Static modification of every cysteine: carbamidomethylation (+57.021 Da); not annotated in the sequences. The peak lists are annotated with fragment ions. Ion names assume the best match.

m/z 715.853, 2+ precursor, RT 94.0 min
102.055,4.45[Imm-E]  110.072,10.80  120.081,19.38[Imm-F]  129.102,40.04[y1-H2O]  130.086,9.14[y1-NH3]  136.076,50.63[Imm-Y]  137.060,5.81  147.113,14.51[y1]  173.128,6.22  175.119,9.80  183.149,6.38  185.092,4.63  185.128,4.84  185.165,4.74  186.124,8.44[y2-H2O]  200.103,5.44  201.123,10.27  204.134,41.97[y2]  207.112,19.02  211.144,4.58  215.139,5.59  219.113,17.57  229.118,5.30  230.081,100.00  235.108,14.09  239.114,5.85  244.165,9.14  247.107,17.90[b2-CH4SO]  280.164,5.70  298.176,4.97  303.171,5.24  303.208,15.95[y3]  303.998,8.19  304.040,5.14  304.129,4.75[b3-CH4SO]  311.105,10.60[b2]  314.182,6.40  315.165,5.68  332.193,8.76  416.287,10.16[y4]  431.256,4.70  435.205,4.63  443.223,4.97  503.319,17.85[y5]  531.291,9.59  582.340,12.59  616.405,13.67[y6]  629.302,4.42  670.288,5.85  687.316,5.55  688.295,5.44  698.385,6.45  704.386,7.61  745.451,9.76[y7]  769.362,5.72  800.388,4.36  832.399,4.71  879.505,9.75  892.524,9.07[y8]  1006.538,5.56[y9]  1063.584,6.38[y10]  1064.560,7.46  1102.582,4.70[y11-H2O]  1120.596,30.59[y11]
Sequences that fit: {"YM(ox)GGNFELSLVGK": "99%"}
Modifications: oxidation on M2 | Formula: C64H99N15O20S | Calculated mass: 1429.6912 Da | Intensity explained: 46% | Bond coverage: 11 of 12 | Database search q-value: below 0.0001 | Species: Helicobacter cinaedi

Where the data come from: The specimen is from Helicobacter cinaedi CCUG 18818 = ATCC BAA-847. The sample: strain: ATCC BAA-847. Proteins were digested with trypsin. Acquisition was done on Q Exactive HF.